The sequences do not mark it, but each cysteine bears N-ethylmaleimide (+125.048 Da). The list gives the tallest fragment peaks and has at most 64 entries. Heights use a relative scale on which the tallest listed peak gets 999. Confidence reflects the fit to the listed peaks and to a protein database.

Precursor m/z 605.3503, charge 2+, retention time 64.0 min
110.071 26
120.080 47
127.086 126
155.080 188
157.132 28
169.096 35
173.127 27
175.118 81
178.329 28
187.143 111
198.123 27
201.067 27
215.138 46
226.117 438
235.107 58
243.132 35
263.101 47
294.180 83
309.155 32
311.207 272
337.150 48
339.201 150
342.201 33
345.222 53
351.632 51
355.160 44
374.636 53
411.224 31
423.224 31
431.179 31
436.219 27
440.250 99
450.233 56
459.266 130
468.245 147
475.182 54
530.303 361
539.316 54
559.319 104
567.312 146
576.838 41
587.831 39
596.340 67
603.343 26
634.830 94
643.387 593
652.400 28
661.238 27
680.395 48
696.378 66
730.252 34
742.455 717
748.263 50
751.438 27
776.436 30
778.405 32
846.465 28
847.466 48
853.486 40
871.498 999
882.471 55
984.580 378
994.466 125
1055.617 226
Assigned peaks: y1 +R (175.118); y3 +GI (345.222); y4 +N (459.266); y5 +A (530.303); y6 +I (643.387); y7 +V (742.455); y8 +E (871.498); y9 +L (984.580); y10 +A (1055.617); y11(2+) +P (576.838); b2 +GP (155.080); b3 +A (226.117); b4 +L (339.201); b5 +E (468.245); b6 +V (567.312); b7 +I (680.395); b8 +A (751.438); y8-H2O (853.486); b5-H2O (450.233); b9-H2O (847.466); a2 (127.086); a3 (198.123); a4 (311.207); a5 (440.250); a6 (539.316); a7 (652.400); precursor-H2O(2+) (596.340); internal-PA (169.096); internal-LE-CO (215.138); internal-LE (243.132); internal-LEV (342.201); internal-PALE (411.224)
Match: GPALEVIANGIR (0.99)
PTMs: none | Calculated monoisotopic mass: 1208.6877 Da | Precursor mass error: -1.4 ppm | Cleavages seen: 10 of 11 | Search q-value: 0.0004 | Residues the ladder does not order: G10-I11

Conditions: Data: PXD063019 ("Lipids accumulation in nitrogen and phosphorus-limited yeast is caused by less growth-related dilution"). The study's record names Yarrowia lipolytica and Rhodotorula toruloides. Sample details: strain: IFO0880; material: cells; method: label-free data-dependent acquisition, Orbitrap Fusion Lumos. Proteolysis was carried out with trypsin. Fragmentation = HCD.